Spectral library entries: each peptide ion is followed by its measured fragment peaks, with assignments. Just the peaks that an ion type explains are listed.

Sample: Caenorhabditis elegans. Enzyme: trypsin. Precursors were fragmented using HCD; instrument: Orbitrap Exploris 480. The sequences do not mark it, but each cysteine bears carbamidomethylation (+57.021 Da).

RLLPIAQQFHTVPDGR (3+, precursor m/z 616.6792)
120.080:315 imm F;
175.117:196 y1;
232.139:999 y2;
313.186:59 internal IAQ;
332.728:97 b6++;
382.202:116 y7-H2O++;
383.276:155 b3;
391.202:147 y7++;
396.756:53 b7++;
444.216:321 y4;
460.786:64 b8++;
464.736:54 y8++;
543.284:135 y5;
593.414:221 b5;
602.847:147 b10++;
610.674:286 p-H2O+++;
611.006:476 p-NH3+++;
644.342:547 y6;
653.369:153 b11++;
664.446:167 b6;
693.899:111 b12-H2O++;
702.909:86 b12++;
703.412:87 b12++ isotope;
781.389:318 y7;
792.509:183 b7;
808.943:212 b14++;
920.564:236 b8;
928.457:145 y8;
1039.640:127 a9;
1050.606:67 b9-NH3;
1056.528:57 y9;
1067.635:249 b9
Posterior probability: 0.99

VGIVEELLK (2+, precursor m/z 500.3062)
129.102:319 a2;
143.118:133 internal GI-CO;
147.112:318 y1;
157.096:229 b2;
171.113:119 internal GI;
199.179:383 internal LL-CO;
201.123:137 internal VE-CO;
227.175:281 internal LL;
229.117:164 internal VE;
270.178:171 b3;
358.160:159 internal VEE;
372.176:136 internal EEL;
373.278:155 y3;
471.241:136 internal IVEE;
631.364:418 y5;
730.432:959 y6;
843.523:268 y7;
900.538:999 y8
Posterior probability: 0.99

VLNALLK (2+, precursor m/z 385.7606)
129.102:238 y1-H2O;
130.085:85 y1-NH3;
147.112:211 y1;
185.164:999 a2;
186.087:106 internal NA;
213.158:249 b2;
260.197:256 y2;
299.170:526 internal LNA;
310.175:73 b3-NH3;
327.709:53 y6-NH3++;
373.279:142 y3;
412.253:183 internal LNAL;
444.316:134 y4;
541.332:93 y5-NH3;
558.359:904 y5;
671.441:626 y6
Posterior probability: 0.99